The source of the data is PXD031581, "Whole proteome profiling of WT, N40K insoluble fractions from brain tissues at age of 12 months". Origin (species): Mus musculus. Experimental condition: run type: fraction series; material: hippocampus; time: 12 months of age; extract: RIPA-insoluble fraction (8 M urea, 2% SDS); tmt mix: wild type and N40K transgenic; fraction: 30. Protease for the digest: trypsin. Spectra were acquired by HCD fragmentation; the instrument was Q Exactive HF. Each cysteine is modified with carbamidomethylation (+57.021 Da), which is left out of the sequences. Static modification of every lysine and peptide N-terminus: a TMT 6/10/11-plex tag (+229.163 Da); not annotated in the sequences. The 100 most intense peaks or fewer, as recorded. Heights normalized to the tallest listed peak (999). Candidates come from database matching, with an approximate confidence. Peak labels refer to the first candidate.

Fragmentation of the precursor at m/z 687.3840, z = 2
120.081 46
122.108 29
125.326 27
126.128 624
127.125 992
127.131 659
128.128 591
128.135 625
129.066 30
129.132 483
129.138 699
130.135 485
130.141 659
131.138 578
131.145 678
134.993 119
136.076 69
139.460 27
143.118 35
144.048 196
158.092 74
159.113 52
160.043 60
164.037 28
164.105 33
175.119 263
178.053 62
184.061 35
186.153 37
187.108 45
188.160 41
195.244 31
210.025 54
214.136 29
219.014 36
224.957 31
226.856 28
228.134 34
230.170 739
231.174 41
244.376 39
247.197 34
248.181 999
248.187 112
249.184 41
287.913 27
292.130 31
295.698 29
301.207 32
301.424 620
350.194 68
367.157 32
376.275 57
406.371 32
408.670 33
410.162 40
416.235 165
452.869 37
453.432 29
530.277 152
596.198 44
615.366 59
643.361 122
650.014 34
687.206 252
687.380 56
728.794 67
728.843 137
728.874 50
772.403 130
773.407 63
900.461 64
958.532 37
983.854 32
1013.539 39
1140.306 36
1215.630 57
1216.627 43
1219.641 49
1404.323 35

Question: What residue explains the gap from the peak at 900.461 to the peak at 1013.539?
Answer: That is a gap of 113.078, so it matches leucine or isoleucine (L/I) (residue mass 113.084).

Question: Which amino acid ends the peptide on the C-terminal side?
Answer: Arginine (R)

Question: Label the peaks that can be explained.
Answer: 175.12 [y1 +R], 958.53 [y8], 301.21 [b1 +A], 416.24 [b2 +D], 530.28 [b3 +N], 643.36 [b4 +L], 772.40 [b5 +E], 900.46 [b6 +Q], 1013.54 [b7 +I], 158.09 [y1-NH3], 615.37 [a4], 687.38 [prec 2+], 230.17 [intact tag], 126.13 [tag reporter], 127.13 [tag reporter], 127.13 [tag reporter], 128.13 [tag reporter], 128.14 [tag reporter], 129.13 [tag reporter], 129.14 [tag reporter], 130.14 [tag reporter], 130.14 [tag reporter], 131.14 [tag reporter], 131.15 [tag reporter], 231.17 [intact tag isotope], 773.41 [b5 isotope]

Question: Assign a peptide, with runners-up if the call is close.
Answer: ADNLEQISVR
Certainty: firm
Competing matches: n/a

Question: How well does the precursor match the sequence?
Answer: A theoretical m/z of 687.3829 puts the error at +1.5 ppm.